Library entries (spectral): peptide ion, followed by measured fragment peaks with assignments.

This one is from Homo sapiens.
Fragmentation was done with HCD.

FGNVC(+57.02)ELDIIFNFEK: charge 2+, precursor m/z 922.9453
-----
moz:129.103; i:89; id:y1-18
moz:130.086; i:80; id:y1-17
moz:133.043; i:89; id:imm C(cam)
moz:136.076; i:378
moz:145.790; i:58
moz:147.113; i:106; id:y1
moz:159.092; i:111
moz:167.947; i:69
moz:168.750; i:71
moz:169.097; i:143
moz:172.238; i:70
moz:175.119; i:196
moz:183.149; i:94
moz:186.124; i:123
moz:205.098; i:153; id:b2
moz:212.102; i:75
moz:214.118; i:88
moz:215.138; i:102
moz:229.118; i:102
moz:235.913; i:78
moz:242.152; i:83
moz:256.131; i:90
moz:272.170; i:139
moz:290.027; i:86
moz:313.188; i:116
moz:319.141; i:1000; id:b3
moz:321.626; i:97
moz:345.107; i:114
moz:370.107; i:549
moz:370.209; i:97
moz:371.909; i:96
moz:373.185; i:134
moz:374.800; i:97
moz:390.214; i:516; id:a4
moz:418.209; i:119; id:b4
moz:423.228; i:97; id:y3
moz:440.829; i:338
moz:441.144; i:504
moz:495.900; i:91
moz:537.271; i:156; id:y4
moz:612.383; i:173
moz:620.957; i:110
moz:631.265; i:115
moz:684.332; i:721; id:y5
moz:713.956; i:114
moz:722.414; i:160
moz:783.367; i:134
moz:797.421; i:363; id:y6
moz:821.486; i:169
moz:898.421; i:140
moz:912.948; i:155
moz:913.432; i:426
moz:979.553; i:429
moz:1025.529; i:566; id:y8
moz:1026.509; i:141
moz:1138.617; i:463; id:y9
moz:1209.615; i:131
moz:1238.638; i:186
moz:1267.659; i:215; id:y10
moz:1427.690; i:737; id:y11
moz:1496.659; i:151
-----
Conf.: 99%